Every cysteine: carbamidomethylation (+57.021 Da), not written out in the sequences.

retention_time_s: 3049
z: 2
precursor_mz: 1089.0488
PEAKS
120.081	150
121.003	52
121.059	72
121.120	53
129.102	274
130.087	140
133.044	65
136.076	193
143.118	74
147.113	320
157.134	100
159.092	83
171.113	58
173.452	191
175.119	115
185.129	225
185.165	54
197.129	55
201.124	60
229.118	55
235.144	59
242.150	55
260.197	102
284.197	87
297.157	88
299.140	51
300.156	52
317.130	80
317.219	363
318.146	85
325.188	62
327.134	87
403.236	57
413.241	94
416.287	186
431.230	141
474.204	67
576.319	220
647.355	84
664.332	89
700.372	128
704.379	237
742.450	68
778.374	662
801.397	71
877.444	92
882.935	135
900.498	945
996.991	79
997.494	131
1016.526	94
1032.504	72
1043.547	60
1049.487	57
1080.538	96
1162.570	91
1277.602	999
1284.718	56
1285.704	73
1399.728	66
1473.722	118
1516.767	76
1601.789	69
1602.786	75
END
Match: IAVESYDDRIDPVGACVGIK (almost certain, 99%)
PTMs: only the fixed ones; Theoretical neutral mass: 2176.0834 Da; Error: -0.2 ppm; Share of listed intensity explained: 70%; Order taken from the database: S5-D7, P12-V13
Peak identities:
y1-H2O+	129.102
y1-NH3+	130.087
Imm-C(cam)	133.044
Imm-Y	136.076
internal AV-CO	143.118
y1+	147.113
a2+	157.134
internal AV	171.113
b2+	185.129
internal PV	197.129
internal VE-CO	201.124
internal VE	229.118
y2+	260.197
b3+	284.197
internal AVE	300.156
internal CVG	317.130
y3+	317.219
internal PVGA	325.188
b4+	413.241
y4+	416.287
y5+	576.319
y6+	647.355
y13++	700.372
y7+	704.379
b15++	801.397
y16++	882.935
y9+	900.498
y18++	996.991
y18++ isotope	997.494
y19++	1032.504
b9+	1049.487
parent-NH3++	1080.538
b10+	1162.570
b11+	1277.602
y12+	1284.718
y13+	1399.728
b13+	1473.722
b15+	1601.789
b15+ isotope	1602.786

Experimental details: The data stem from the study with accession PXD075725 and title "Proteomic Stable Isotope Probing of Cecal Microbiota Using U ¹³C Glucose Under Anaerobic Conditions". Sample conditions: organism: mouse cecal microbiota; treatment: 100% U-13C glucose labelling; medium: deoxygenated M9 medium with 0.3 g/L sodium thioglycolate; setting: anaerobic incubation. The peptides come from proteins digested with trypsin. The peptide ions were fragmented by HCD; the mass spectrometer was Orbitrap Fusion Lumos.